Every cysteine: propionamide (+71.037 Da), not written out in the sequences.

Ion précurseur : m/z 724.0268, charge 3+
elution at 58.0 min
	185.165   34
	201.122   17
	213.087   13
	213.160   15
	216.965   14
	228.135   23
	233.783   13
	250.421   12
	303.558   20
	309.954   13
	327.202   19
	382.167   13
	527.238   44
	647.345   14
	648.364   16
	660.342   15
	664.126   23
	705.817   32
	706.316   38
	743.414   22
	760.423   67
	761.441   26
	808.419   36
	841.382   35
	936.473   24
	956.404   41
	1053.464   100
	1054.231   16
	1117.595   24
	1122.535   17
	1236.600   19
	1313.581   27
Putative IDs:
1. KYQLNLPPYPDTECVYR (confidence 90%)
Mods: only the fixed ones
Formula: C99H148N24O29S
Calculated mass: 2169.0565 Da
Cleavages seen: 6 of 16
Stretches of unproven order: K1-N5, P8-Y9, T12-R17
What each peak is:
- 841.38: y_6
- 956.40: y_7
- 1053.46: y_8
- 527.24: y_8²⁺
- 1313.58: y_10
- 705.82: y_11²⁺
- 647.35: b_5
- 760.42: b_6
- 1117.60: b_9
- 743.41: b_6-NH3
- 213.09: internal PD
- 228.14: internal LN
- 706.32: y_11²⁺ iso1

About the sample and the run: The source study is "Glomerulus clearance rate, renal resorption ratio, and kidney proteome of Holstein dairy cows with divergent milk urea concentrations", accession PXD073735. The sample under study is from Bos taurus. The sample was digested using trypsin. Instrument | Q Exactive HF.